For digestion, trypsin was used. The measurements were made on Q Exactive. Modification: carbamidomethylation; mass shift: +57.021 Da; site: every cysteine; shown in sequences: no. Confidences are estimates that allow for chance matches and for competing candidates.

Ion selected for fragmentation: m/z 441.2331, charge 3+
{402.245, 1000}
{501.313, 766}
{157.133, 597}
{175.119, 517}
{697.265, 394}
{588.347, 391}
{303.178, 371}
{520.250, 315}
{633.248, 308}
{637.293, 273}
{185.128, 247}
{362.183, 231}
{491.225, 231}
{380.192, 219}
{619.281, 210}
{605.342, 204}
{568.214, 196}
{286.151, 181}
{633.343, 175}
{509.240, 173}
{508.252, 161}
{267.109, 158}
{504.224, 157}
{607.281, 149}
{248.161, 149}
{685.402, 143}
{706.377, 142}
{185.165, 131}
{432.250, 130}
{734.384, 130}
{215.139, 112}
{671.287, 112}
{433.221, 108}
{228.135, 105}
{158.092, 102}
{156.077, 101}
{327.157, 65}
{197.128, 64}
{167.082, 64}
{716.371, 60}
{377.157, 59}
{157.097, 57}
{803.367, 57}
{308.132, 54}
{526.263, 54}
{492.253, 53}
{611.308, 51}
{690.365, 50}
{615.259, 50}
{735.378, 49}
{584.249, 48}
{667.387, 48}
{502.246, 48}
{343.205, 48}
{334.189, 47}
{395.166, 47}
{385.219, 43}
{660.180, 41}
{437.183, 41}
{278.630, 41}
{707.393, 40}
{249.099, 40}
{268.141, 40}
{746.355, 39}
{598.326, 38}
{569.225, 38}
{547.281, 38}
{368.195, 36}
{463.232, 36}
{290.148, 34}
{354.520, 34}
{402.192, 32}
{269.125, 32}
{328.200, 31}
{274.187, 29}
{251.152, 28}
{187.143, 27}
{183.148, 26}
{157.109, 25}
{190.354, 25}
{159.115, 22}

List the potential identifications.
EIHEQPSVVQR
Est. probability: 95%
Other candidates: none close

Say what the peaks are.
m/z 157.109: y1-H2O
m/z 158.092: y1-NH3
m/z 175.119: y1
m/z 215.139: a2
m/z 228.135: VQ internal
m/z 249.099: HE-H2O internal
m/z 251.152: IH internal
m/z 267.109: HE internal
m/z 286.151: y2-NH3
m/z 303.178: y2
m/z 343.205: y6(2+)
m/z 362.183: b3-H2O
m/z 377.157: HEQ-H2O internal
m/z 380.192: b3
m/z 385.219: y3-NH3
m/z 395.166: HEQ internal
m/z 402.192: b7-H2O(2+)
m/z 402.245: y3
m/z 491.225: b4-H2O
m/z 501.313: y4
m/z 508.252: IHEQ internal
m/z 509.240: b4
m/z 588.347: y5
m/z 619.281: b5-H2O
m/z 637.293: b5
m/z 667.387: y6-H2O
m/z 685.402: y6
m/z 803.367: b7-H2O

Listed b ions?
b3, b4 and b5.